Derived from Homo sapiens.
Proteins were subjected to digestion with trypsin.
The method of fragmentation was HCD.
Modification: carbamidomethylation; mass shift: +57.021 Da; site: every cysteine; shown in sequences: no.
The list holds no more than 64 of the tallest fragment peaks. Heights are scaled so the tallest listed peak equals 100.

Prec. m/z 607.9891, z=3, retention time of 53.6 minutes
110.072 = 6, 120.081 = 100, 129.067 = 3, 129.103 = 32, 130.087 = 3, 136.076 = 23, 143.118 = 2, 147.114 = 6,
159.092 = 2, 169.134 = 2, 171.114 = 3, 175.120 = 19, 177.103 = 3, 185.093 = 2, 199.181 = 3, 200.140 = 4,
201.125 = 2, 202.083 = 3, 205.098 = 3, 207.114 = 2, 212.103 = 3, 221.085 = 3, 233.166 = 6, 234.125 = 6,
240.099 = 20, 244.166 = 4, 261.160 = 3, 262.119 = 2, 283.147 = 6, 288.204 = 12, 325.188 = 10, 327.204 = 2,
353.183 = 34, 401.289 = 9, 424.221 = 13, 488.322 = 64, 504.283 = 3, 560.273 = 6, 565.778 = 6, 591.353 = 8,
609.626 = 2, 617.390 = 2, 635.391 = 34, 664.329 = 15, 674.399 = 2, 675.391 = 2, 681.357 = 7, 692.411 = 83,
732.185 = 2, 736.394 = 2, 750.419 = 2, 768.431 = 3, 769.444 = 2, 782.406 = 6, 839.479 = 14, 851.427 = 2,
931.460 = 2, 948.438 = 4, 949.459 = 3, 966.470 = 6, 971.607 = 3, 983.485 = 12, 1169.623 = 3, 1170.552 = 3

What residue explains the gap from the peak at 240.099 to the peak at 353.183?
The gap equals 113.084 and corresponds to leucine or isoleucine (L/I), which has a residue mass of 113.084.

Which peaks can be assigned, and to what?
120.081 = F immonium | 692.411 = y6 | 488.322 = y4 | 635.391 = y5 | 353.183 = b3 | 240.099 = b2 | 175.120 = y1 | 664.329 = b6-NH3 | 839.479 = y7 | 424.221 = b4 | 288.204 = y2 | 983.485 = b9 | 325.188 = a3 | 401.289 = y3 | 681.357 = b6 | 782.406 = b7 | 234.125 = int(NF-CO) | 565.778 = b10++ | 200.140 = int(AK) | 1170.552 = b11-NH3 | 202.083 = int(SN) | 177.103 = int(FG-CO) | 212.103 = a2 | 205.098 = int(FG) | 201.125 = int(SL) | 851.427 = b8-H2O | 674.399 = y6-H2O | 262.119 = int(NF) | 675.391 = y6-NH3

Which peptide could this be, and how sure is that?
(-17.03)-QQLAKETSNFGFSLLR (prob. 0.99)